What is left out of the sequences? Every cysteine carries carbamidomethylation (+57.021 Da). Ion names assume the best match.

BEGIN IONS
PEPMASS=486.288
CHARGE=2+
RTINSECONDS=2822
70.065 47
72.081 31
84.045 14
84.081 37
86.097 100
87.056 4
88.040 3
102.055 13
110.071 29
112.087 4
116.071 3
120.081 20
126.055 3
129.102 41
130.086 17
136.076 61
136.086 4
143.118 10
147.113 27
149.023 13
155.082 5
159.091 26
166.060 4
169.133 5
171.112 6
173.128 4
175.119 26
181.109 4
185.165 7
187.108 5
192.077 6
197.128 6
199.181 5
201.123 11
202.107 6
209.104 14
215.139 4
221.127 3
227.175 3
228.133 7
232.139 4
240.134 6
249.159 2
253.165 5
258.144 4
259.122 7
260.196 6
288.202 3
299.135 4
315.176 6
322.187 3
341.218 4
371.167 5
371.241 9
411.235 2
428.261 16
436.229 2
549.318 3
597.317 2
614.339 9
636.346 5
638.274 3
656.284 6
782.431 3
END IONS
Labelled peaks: 84.081 imm. K-NH3, 86.097 imm. L/I, 87.056 imm. N, 110.071 imm. H, 129.102 y1-H2O, 130.086 y1-NH3, 136.076 imm. Y, 147.113 y1, 181.109 a2, 209.104 b2, 260.196 y2, 322.187 b3, 341.218 int. LNL, 436.229 b4, 549.318 b5
Peptide: AHLNLYLK [almost certain, 99%]
PTMs: none; Chemical formula: C46H74N12O11; Theoretical neutral mass: 970.5600 Da; Intensity explained: 47%; Bonds covered: 6 of 7; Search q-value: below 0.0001; Neutral mass: 970.561 Da
Likely co-fragmented peptide: ESAEKEPAWGPVR, charge 3, m/z 485.91; its peaks: 175.119 y1, 371.241 y3, 428.261 y4, 614.339 y5, 782.431 y7

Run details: Sampled organism(s): Schistosoma mansoni. Recorded for this sample: material: male posterior third (back end); time: adult, 45 days after mouse infection; sex: male. Cleaved with trypsin.